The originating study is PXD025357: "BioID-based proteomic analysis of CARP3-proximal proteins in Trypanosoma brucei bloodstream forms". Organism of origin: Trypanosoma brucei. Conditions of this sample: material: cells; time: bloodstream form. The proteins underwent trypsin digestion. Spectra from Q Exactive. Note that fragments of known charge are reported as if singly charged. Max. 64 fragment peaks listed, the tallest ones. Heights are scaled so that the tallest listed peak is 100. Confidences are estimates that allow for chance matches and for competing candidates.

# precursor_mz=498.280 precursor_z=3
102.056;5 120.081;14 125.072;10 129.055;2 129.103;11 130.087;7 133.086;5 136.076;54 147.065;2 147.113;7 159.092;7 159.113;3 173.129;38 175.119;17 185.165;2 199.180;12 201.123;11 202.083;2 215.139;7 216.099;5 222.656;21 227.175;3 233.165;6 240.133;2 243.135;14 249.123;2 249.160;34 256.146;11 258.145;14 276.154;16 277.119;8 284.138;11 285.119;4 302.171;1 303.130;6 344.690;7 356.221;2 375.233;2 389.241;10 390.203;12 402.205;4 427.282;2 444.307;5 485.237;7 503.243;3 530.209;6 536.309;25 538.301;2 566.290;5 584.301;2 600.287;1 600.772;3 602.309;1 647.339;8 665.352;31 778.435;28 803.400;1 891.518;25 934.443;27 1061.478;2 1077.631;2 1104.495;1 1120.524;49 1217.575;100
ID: SLTNSVLIEFLEK (secure, 99%)
Modifications: none
Formula: C68H113N15O22
Calculated monoisotopic mass: 1491.8185 Da
Protein: Sodium stibogluconate resistance protein (Tb07.27E10.660, Q57ZF5)
Neutral mass: 1491.818 Da
Ions assigned:
- immonium E, 102.056
- immonium F, 120.081
- y(1)-H2O, 129.103
- y(1)-NH3, 130.087
- y(1), 147.113
- a(2), 173.129
- b(2), 201.123
- y(2)-H2O, 258.145
- y(2), 276.154
- internal-TNS-H2O, 285.119
- b(3), 302.171
- internal-TNS, 303.130
- internal-LIE, 356.221
- y(3), 389.241
- internal-IEF, 390.203
- b(5)-H2O, 485.237
- b(5), 503.243
- y(4), 536.309
- b(6)-H2O, 584.301
- b(6), 602.309
- y(5)-H2O, 647.339
- y(5), 665.352
- y(6), 778.435
- y(7), 891.518
- y(9), 1077.631